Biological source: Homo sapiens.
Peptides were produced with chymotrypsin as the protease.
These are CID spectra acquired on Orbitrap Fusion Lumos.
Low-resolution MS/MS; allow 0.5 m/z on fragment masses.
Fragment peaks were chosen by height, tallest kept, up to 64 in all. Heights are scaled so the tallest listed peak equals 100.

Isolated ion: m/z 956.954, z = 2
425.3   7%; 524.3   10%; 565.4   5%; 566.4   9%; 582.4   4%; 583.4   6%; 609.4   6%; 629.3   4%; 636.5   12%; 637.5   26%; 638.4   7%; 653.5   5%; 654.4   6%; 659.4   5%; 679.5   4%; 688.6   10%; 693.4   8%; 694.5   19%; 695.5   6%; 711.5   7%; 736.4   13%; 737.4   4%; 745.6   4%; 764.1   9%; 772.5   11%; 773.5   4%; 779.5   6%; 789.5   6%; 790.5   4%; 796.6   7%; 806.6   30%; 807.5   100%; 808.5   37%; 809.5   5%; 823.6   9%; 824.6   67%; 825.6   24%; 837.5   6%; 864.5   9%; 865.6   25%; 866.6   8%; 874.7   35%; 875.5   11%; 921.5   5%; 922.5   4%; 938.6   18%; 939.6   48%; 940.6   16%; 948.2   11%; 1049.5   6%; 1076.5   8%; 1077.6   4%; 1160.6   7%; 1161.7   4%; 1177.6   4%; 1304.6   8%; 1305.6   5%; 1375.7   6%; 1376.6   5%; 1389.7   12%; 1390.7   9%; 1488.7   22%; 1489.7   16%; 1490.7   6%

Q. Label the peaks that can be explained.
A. b16 2+ (874.7); b14 (1488.7); b14 13C (1489.7); b7 (736.4); y12 (1389.7); precursor-H2O 2+ (948.2); b5 (524.3); b13 2+ (688.6); y13 2+ (764.1); b8 (864.5); y12 13C (1390.7); b10 (1076.5); b12 (1304.6); y10-NH3 (1160.6); y3 (425.3); b13 (1375.7); y7 (837.5); y9 (1049.5); y5 (609.4); b12 13C (1305.6); b13 13C (1376.6); b7 13C (737.4); b10 13C (1077.6); y10 (1177.6)

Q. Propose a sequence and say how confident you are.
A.
- GTLDHPDQPDLDAIKMF: almost certain

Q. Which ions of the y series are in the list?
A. y3, y5, y7, y9, y10, y12 and y13.

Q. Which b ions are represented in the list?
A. b5, b7, b8, b10, b12, b13, b14 and b16.